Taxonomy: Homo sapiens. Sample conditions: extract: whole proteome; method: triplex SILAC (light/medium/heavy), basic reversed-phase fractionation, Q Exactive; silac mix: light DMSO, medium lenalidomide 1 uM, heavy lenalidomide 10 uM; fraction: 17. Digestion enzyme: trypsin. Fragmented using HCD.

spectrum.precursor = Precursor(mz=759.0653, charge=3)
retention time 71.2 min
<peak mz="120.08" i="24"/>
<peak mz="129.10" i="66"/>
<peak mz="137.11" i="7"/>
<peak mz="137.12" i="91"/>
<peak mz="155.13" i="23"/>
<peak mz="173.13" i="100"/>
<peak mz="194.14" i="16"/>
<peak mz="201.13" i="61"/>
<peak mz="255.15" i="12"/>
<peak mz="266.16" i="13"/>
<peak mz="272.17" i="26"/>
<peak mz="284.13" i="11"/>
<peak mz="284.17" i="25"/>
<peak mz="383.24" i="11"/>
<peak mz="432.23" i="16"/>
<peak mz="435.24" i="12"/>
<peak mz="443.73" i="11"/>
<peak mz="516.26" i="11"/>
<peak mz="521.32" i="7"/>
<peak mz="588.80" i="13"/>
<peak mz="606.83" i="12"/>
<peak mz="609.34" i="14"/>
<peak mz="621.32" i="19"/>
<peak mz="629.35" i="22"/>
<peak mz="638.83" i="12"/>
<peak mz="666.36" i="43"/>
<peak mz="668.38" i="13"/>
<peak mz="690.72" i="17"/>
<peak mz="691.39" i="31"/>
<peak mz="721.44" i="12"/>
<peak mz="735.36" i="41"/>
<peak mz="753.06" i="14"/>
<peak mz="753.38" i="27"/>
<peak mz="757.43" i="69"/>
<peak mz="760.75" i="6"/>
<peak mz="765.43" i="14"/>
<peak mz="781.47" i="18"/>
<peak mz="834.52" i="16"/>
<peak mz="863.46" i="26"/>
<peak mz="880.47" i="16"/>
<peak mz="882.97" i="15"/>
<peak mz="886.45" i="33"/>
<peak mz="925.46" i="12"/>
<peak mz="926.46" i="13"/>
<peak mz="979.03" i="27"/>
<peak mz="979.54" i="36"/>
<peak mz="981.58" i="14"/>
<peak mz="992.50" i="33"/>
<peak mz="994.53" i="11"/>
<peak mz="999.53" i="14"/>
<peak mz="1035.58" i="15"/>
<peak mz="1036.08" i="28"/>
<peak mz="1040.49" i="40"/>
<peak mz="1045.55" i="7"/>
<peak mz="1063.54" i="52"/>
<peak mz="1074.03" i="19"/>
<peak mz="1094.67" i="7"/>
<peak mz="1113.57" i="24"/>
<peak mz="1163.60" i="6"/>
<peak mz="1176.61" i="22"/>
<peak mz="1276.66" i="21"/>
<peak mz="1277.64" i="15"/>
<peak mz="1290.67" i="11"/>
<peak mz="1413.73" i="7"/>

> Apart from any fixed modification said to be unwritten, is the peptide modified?
None.

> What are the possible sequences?
KGGSWIQEINVAEKNWYPR [99%]

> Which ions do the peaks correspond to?
y2-NH3 255.15, y2 272.17, y6 2+ 432.23, y3 435.24, b8 2+ 443.73, b5 516.26, b11 2+ 606.83, y4 621.32, b6 629.35, y10 2+ 638.83, y5 735.36, parent-H2O 3+ 753.06, parent-NH3 3+ 753.38, y6 863.46, y14 2+ 880.47, b8 886.45, y7 992.50, b9 999.53, y8 1063.54, y18 2+ 1074.03, b10 1113.57, y10 1276.66

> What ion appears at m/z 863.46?
The peak at m/z 863.46 comes from y6, that is, the last 6 residues (KNWYPR), charge 1+.

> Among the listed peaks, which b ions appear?
b5, b6, b8, b9, b10 and b11.